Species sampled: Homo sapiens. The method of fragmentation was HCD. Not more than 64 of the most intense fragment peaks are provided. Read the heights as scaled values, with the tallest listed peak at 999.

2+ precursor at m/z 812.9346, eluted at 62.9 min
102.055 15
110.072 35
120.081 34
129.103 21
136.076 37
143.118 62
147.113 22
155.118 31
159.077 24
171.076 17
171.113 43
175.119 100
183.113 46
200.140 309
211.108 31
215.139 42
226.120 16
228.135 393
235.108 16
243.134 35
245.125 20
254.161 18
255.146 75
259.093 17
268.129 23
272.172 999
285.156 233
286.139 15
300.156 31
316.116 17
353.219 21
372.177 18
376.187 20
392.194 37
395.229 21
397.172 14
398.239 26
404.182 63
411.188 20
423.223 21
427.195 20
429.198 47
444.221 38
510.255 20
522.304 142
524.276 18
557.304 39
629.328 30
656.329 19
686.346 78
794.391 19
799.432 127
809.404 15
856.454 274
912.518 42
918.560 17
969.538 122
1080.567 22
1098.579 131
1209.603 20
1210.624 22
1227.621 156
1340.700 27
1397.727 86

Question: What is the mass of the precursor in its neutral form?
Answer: With 1.00728 as the proton mass, (m/z − 1.00728) × 2 = 1623.855 Da.

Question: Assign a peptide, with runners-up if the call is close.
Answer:
* NLGLEELGIELDPRG: 0.99

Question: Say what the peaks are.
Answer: imm E (102.055), internal LG-CO (143.118), internal LG (171.113), a2 (200.140), b2-NH3 (211.108), internal LE-CO (215.139), b2 (228.135), internal LE (243.134), internal PR (254.161), internal EE (259.093), b3-NH3 (268.129), b3 (285.156), internal GLE (300.156), internal LEE (372.177), b4 (398.239), y4-NH3 (427.195), internal GLEE (429.198), y4 (444.221), b5-NH3 (510.255), y5 (557.304), b6 (656.329), y6 (686.346), y7 (799.432), b8-NH3 (809.404), y8 (856.454), y9 (969.538), y10-H2O (1080.567), y10 (1098.579), y11-H2O (1209.603), y11 (1227.621), y12 (1340.700), y13 (1397.727)

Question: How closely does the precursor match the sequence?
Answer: Expected m/z 812.9307; deviation +4.8 ppm.

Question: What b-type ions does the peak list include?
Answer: b2, b3, b4 and b6.

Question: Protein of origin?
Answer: Dihydrolipoyl dehydrogenase, mitochondrial (DLD, P09622), residues 321 to 335.